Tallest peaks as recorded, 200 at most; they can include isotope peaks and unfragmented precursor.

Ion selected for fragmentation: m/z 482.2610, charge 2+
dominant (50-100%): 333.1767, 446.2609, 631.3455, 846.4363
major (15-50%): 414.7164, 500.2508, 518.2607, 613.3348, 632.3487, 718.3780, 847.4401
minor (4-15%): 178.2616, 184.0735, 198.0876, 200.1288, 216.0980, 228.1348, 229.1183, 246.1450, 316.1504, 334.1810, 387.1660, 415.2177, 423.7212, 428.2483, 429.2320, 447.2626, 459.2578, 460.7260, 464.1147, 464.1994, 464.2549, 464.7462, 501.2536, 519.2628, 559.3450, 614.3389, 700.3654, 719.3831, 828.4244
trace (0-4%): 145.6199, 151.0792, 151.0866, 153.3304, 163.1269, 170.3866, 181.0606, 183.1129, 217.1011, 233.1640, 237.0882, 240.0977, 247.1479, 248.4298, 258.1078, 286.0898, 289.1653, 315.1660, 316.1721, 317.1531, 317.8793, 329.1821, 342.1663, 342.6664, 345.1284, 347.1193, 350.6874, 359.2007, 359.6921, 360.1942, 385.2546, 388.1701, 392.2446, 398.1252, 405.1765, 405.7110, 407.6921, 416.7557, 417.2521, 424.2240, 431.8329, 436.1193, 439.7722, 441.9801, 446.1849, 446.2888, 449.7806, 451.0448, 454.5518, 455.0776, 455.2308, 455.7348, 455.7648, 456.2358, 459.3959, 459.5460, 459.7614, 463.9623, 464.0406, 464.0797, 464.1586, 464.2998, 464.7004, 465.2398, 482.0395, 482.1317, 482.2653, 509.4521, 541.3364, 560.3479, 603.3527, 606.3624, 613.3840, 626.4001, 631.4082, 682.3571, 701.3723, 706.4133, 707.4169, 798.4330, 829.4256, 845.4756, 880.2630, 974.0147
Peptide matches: {"EQFILSQV": "99%"}
Mods: none
Molecular formula: C44H70N10O14
From protein: Dynactin subunit 3 (DCTN3, O75935)
Position in protein: 91-98
Organism: Homo sapiens
Residues whose order the peaks leave open: E1-Q2
Matched peaks:
m/z 198.0876: internal SQ-H2O
m/z 216.0980: internal SQ
m/z 217.1011: internal SQ 13C
m/z 228.1348: y(2)-H2O
m/z 229.1183: y(2)-NH3
m/z 240.0977: b(2)-H2O
m/z 246.1450: y(2)
m/z 247.1479: y(2) 13C
m/z 258.1078: b(2)
m/z 315.1660: y(3)-H2O
m/z 316.1504: y(3)-NH3
m/z 316.1721: y(3)-H2O 13C
m/z 317.1531: y(3)-NH3 13C
m/z 329.1821: internal LSQ
m/z 333.1767: y(3)
m/z 334.1810: y(3) 13C
m/z 387.1660: b(3)-H2O
m/z 388.1701: b(3)-H2O 13C
m/z 405.1765: b(3)
m/z 428.2483: y(4)-H2O
m/z 429.2320: y(4)-NH3
m/z 446.2609: y(4)
m/z 447.2626: y(4) 13C
m/z 500.2508: b(4)-H2O
m/z 501.2536: b(4)-H2O 13C
m/z 518.2607: b(4)
m/z 519.2628: b(4) 13C
m/z 541.3364: y(5)-H2O
m/z 559.3450: y(5)
m/z 560.3479: y(5) 13C
m/z 603.3527: a(5)
m/z 613.3348: b(5)-H2O
m/z 614.3389: b(5)-H2O 13C
m/z 631.3455: b(5)
m/z 632.3487: b(5) 13C
m/z 700.3654: b(6)-H2O
m/z 701.3723: b(6)-H2O 13C
m/z 706.4133: y(6)
m/z 707.4169: y(6) 13C
m/z 718.3780: b(6)
m/z 719.3831: b(6) 13C
m/z 828.4244: b(7)-H2O
m/z 829.4256: b(7)-H2O 13C
m/z 846.4363: b(7)
m/z 847.4401: b(7) 13C

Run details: The sample was prepared from Homo sapiens. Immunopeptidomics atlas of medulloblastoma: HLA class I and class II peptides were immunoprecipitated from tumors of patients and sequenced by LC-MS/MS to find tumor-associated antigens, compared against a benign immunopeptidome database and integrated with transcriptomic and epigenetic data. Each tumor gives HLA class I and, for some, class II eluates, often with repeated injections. Conditions of this sample: material: brain tumor tissue; clinical group: medulloblastoma; extract: HLA class I immunoprecipitation (W6/32). These peptides were analyzed without prior protease digestion. MS2 spectra: CID, acquired on Orbitrap Fusion Lumos.